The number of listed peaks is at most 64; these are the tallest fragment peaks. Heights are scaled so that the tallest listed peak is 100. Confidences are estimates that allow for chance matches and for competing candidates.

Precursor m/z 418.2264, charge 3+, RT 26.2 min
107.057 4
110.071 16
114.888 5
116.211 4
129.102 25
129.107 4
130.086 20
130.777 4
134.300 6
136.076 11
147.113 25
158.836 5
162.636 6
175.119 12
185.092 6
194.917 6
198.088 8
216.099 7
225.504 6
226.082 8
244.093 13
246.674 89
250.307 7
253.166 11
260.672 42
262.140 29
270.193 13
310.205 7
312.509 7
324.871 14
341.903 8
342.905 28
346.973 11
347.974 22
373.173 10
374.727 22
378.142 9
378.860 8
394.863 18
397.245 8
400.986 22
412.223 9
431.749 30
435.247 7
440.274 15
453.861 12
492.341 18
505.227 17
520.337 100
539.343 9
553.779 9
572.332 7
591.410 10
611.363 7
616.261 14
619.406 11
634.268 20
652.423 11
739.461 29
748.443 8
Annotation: 147.113 y1, 262.140 y2, 505.227 y4, 634.268 y5, 270.193 b2, 520.337 b4, 260.672 b4++, 619.406 b5, 310.205 b5++, 748.443 b6, 374.727 b6++, 431.749 b7++, 553.779 b9++, 129.102 y1-H2O, 130.086 y1-NH3, 373.173 y3-H2O, 616.261 y5-H2O, 253.166 b2-NH3, 492.341 a4, 591.410 a5, 412.223 p-H2O+++, 216.099 int. EN-CO, 226.082 int. EN-H2O, 244.093 int. EN, 110.071 imm(H)
Interpretation: IRLHVENEDK, probability 0.99
Modifications: none
Chemical formula: C53H89N17O18
Precursor error: +0.2 ppm
Share of listed intensity explained: 53%
Bonds covered: 7 of 9
Protein: Coatomer subunit delta (ARCN1, P48444)
Protein positions: 313-322
Order not fixed by the main ion series: I1-R2, L3-H4

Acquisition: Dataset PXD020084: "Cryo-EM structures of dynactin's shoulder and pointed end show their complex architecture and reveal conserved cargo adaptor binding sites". Taxonomy: Homo sapiens. Structural study of the dynactin complex combining cryo-EM with crosslinking mass spectrometry to build models of the shoulder and pointed end. Purified dynactin was crosslinked with BS3, digested, and crosslinked peptides were enriched by strong cation exchange and size exclusion chromatography fractionation before LC-MS/MS; crosslinks support subunit assignment. The sample: run type: fraction series; material: purified dynactin complex from brain; treatment: BS3 crosslinking; dose: 1.5 mM BS3; time: 2 hours crosslinking at 4 °C; extract: strong cation exchange crosslink enrichment; fraction: SCX fractions 22-23. Protein digestion was performed with trypsin. Spectra from Orbitrap Fusion Lumos.